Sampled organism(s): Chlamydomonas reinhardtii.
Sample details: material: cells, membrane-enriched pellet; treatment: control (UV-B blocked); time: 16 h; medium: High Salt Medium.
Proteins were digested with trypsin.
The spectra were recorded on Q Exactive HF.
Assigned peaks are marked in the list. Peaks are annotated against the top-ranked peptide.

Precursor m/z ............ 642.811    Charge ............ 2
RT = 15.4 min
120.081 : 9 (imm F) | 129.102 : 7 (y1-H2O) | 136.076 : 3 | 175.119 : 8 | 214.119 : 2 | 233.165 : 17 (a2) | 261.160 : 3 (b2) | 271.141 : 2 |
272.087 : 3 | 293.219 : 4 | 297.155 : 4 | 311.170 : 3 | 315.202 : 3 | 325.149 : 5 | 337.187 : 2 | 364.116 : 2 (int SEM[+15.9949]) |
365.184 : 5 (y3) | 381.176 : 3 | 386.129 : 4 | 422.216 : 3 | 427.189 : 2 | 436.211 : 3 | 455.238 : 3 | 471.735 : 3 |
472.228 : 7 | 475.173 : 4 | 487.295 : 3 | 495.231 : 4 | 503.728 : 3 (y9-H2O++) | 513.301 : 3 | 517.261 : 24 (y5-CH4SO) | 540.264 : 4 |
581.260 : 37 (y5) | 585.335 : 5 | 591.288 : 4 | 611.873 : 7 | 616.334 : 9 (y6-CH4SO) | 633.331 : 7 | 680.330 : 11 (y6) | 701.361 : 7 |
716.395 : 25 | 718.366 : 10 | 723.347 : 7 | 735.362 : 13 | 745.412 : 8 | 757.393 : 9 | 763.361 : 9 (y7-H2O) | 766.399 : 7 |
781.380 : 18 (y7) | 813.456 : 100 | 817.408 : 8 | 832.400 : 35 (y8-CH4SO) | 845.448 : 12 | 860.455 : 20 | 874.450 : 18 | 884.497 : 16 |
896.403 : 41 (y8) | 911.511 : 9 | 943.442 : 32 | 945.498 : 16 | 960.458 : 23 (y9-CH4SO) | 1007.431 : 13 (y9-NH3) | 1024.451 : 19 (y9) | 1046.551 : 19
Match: FLQDTVSEM[+15.9949]AK (99%)
Matched intensity: 39%
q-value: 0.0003
Taxon: Chlamydomonas reinhardtii
Measured neutral mass: 1283.607 Da